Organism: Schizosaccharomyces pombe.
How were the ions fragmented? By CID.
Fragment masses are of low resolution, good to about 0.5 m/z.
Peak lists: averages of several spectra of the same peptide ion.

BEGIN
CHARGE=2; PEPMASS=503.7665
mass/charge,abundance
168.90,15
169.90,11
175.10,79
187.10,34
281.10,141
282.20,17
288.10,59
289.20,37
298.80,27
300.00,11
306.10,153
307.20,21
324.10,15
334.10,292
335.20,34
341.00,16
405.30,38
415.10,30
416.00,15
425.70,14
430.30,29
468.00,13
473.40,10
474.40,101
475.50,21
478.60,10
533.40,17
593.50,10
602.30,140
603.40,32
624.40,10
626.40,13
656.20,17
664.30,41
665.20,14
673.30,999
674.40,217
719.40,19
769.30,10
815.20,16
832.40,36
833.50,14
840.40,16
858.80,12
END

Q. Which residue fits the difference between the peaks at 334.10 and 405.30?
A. For a gap of 71.20, the match is alanine (A), with residue mass 71.04.

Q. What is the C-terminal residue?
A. Arginine (R)

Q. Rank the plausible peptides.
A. FWAQWLR
Posterior probability: 0.99

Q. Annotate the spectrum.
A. 175.10 y1, 288.10 y2, 306.10 a2, 334.10 b2, 405.30 b3, 430.30 y6^2, 474.40 y3, 475.50 y3 iso1, 602.30 y4, 603.40 y4 iso1, 673.30 y5, 674.40 y5 iso1, 832.40 b6, 833.50 b6 iso1

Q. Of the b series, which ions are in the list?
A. b2, b3 and b6.

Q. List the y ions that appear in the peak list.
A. y1, y2, y3, y4, y5 and y6.

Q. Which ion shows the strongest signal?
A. Assignment for m/z 673.30: y5, i.e. the last 5 residues (AQWLR), charge 1+.